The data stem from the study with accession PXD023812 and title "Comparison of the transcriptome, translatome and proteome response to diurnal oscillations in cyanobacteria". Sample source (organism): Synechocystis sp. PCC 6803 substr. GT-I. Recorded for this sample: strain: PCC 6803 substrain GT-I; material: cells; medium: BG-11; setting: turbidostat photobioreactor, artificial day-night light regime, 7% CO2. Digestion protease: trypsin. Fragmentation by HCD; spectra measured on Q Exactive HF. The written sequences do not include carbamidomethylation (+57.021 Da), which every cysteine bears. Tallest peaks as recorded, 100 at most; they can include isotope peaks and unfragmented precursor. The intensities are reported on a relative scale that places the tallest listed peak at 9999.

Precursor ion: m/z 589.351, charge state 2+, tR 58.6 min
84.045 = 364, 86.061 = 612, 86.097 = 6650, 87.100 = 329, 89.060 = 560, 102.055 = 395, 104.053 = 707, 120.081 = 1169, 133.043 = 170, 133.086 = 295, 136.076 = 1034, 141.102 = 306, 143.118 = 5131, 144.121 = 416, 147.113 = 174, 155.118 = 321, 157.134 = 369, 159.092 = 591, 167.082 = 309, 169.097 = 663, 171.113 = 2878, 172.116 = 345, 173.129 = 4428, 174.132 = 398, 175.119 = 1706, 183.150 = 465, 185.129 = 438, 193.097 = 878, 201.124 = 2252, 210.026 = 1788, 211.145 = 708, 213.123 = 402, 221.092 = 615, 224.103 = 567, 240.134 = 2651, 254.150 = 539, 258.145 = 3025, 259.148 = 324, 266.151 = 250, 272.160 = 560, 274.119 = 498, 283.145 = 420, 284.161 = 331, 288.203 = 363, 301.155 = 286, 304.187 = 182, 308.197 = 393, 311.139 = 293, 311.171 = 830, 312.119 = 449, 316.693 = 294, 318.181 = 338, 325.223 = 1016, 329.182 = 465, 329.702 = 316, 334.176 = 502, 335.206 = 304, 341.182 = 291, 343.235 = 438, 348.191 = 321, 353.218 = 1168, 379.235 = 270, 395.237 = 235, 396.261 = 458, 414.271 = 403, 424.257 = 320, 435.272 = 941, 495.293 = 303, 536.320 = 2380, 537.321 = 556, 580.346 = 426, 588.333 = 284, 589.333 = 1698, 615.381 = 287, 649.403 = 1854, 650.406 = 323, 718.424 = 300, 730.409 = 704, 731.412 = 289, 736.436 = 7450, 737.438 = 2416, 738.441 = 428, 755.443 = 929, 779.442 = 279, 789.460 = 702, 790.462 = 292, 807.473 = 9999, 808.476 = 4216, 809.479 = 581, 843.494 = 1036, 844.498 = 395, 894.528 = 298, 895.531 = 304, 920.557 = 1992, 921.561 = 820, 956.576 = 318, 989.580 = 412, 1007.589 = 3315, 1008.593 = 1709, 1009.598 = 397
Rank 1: GLSLASLTFIR
Match confidence: 99%
Modified residues: none | Matched intensity: 74% | Bond coverage: 9 of 10 | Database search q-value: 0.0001 | Protein match: Sll0497 protein (sll0497, Q55492) | Position in protein: 122-132
Fragment ions:
| m/z | ion |
|---|---|
| 86.097 | immonium L/I |
| 87.100 | immonium L/I 13C |
| 120.081 | immonium F |
| 143.118 | a2+ |
| 144.121 | a2+ 13C |
| 157.134 | internal LA-CO |
| 171.113 | b2+ |
| 172.116 | b2+ 13C |
| 173.129 | internal LS-CO |
| 174.132 | internal LS-CO 13C |
| 175.119 | y1+ |
| 185.129 | internal LA |
| 201.124 | internal LS |
| 240.134 | b3-H2O+ |
| 254.150 | internal SLA-H2O |
| 258.145 | b3+ |
| 259.148 | b3+ 13C |
| 272.160 | internal SLA |
| 288.203 | y2+ |
| 316.693 | y5-NH3++ |
| 353.218 | b4-H2O+ |
| 395.237 | y7-H2O++ |
| 424.257 | b5-H2O+ |
| 435.272 | y3+ |
| 495.293 | y9-H2O++ |
| 536.320 | y4+ |
| 537.321 | y4+ 13C |
| 580.346 | p-H2O++ |
| 649.403 | y5+ |
| 650.406 | y5+ 13C |
| 718.424 | y6-H2O+ |
| 736.436 | y6+ |
| 737.438 | y6+ 13C |
| 738.441 | y6+ 13C2 |
| 789.460 | y7-H2O+ |
| 790.462 | y7-H2O+ 13C |
| 807.473 | y7+ |
| 808.476 | y7+ 13C |
| 809.479 | y7+ 13C2 |
| 920.557 | y8+ |
| 921.561 | y8+ 13C |
| 989.580 | y9-H2O+ |
| 1007.589 | y9+ |
| 1008.593 | y9+ 13C |
| 1009.598 | y9+ 13C2 |
Likely also present: GYLLDDIVLR/2 at m/z 588.84, with b2+ 221.092, b3+ 334.176, y5+ 615.381, y6+ 730.409, y7+ 843.494, y8+ 956.576